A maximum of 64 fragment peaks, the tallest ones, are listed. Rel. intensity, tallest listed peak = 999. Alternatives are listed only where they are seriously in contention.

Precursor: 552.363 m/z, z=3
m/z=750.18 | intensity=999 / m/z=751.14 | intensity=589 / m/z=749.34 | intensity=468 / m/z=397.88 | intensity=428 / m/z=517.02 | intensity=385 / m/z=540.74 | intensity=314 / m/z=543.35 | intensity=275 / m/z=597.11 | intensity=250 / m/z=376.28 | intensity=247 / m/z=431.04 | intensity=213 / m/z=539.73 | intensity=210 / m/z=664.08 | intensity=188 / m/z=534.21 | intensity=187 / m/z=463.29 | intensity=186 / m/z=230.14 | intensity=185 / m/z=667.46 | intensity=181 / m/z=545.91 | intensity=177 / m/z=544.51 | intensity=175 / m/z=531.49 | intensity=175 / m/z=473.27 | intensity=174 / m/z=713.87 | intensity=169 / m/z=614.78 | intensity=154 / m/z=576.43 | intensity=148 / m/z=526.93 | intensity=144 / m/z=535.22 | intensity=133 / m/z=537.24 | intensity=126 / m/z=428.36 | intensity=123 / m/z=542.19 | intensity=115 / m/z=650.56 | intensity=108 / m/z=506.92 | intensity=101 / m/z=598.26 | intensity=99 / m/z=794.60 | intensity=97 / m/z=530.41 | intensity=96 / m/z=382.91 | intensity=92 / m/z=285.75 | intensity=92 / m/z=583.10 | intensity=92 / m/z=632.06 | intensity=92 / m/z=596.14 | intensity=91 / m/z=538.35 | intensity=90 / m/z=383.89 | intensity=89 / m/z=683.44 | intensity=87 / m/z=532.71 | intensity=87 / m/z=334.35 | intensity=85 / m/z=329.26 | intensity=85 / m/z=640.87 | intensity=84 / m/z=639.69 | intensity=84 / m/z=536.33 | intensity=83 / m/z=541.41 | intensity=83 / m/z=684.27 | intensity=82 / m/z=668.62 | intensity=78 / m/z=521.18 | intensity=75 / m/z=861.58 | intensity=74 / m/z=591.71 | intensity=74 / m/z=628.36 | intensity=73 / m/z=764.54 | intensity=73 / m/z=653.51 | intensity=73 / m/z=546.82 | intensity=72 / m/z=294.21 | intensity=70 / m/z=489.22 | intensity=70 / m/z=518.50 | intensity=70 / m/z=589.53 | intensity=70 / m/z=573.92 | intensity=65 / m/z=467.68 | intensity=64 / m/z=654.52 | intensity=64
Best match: (tmt)-VVPLRPPPPPK(tmt) (almost certain, 99%)
Elemental formula: C74[13C]8H137N17[15N]2O16
Monoisotopic mass: 1654.0700 Da
Cleavages seen: 8 of 10
Source protein: Cell surface hyaluronidase CEMIP2 (CEMIP2, Q9UHN6)
Observed mass: 1654.067 Da
Order not fixed by the main ion series: P3-R5
Matched peaks: 329.26 -> b1 | 376.28 -> y1 | 382.91 -> y5^2+ | 397.88 -> b5^2+ | 428.36 -> b2 | 473.27 -> y2 | 543.35 -> b8^2+ | 614.78 -> y9^2+ | 664.08 -> y10^2+ | 667.46 -> y4 | 668.62 -> y4 isotope | 764.54 -> y5 | 794.60 -> b5 | 861.58 -> y6

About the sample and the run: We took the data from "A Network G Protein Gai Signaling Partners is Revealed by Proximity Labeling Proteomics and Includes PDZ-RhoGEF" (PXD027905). Organism: Homo sapiens. Digest: trypsin. For these measurements the instrument was Orbitrap Fusion and fragmentation was done by CID. Fragments were measured at unit resolution, so match them within 0.5 m/z.